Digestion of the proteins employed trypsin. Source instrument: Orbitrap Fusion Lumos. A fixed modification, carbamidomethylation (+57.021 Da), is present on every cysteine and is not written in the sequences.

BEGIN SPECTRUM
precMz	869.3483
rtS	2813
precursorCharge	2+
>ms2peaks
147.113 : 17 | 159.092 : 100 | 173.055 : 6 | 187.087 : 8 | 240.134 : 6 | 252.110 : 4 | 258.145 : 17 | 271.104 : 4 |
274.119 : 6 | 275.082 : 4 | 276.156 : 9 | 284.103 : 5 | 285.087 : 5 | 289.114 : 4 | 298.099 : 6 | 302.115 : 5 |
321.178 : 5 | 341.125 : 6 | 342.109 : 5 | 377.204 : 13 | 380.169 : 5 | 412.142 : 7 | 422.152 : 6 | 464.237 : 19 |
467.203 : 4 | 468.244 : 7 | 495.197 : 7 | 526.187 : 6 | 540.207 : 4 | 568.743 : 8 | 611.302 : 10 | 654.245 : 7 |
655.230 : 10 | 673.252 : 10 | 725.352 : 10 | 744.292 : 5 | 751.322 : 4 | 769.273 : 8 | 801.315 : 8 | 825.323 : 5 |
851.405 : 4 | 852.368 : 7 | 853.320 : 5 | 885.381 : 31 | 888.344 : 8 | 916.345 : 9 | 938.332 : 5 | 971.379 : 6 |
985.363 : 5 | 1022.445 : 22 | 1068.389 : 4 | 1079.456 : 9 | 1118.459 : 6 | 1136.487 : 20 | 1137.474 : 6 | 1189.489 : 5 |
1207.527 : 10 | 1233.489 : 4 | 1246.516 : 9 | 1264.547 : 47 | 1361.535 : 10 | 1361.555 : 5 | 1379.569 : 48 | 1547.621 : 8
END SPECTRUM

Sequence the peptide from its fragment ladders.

A precursor at m/z 869.3483 with charge 2+ means a neutral mass of 1736.682 Da.

y-ion ladder, read starting at the C-terminus, from H2O plus a proton (19.018):
y1 147.113: +128.095 = K
y2 276.156: +129.043 = E
y3 377.204: +101.048 = T
y4 464.237: +87.033 = S
y5 611.302: +147.065 = F
y6 725.352: +114.050 = N
y7 885.381: +160.029 = C(+57.02)
y8 1022.445: +137.064 = H
y9 1079.456: +57.011 = G
y10 1136.487: +57.031 = G
y11 1207.527: +71.040 = A
y12 1264.547: +57.020 = G
y13 1379.569: +115.022 = possibly D
Remainder from the last y ion to MH+: 358.12 = an unassigned stretch

b series, read from the N-terminus, starting from a proton (1.007):
b2 173.055: +172.048 = possibly D + G
b(n) 853.320: +680.265 = an unassigned stretch

Between the cleavages of b 173.055 and y 1379.569, by the precursor mass: 186.07 = W

Reading, N- to C-terminus: [gap 172.048]W[gap 115.022]GAGGHCNFSTEK (unresolved stretches are given as masses).

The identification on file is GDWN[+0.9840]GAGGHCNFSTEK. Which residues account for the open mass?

GD weighs 172.048, for the gap of 172.048.
N[+0.9840] weighs 115.027, for the gap of 115.022.
Total: 1736.685 Da calculated, 1736.682 Da from the precursor.

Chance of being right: 0.99
Fragment matches:
ion	m/z
y1	147.113
Imm-W	159.092
b2	173.055
int GGH	252.110
y2-H2O	258.145
int DW-CO	274.119
int CN	275.082
y2	276.156
int HC	298.099
int DW	302.115
b3-H2O	341.125
y3	377.204
int HCN	412.142
int CNF	422.152
y4	464.237
y10²⁺	568.743
y5	611.302
y6	725.352
b9	853.320
y7	885.381
y8	1022.445
y9	1079.456
y10-H2O	1118.459
y10	1136.487
y11-H2O	1189.489
y11	1207.527
y12-H2O	1246.516
y12	1264.547
y13-H2O	1361.555
y13	1379.569
y14-H2O	1547.621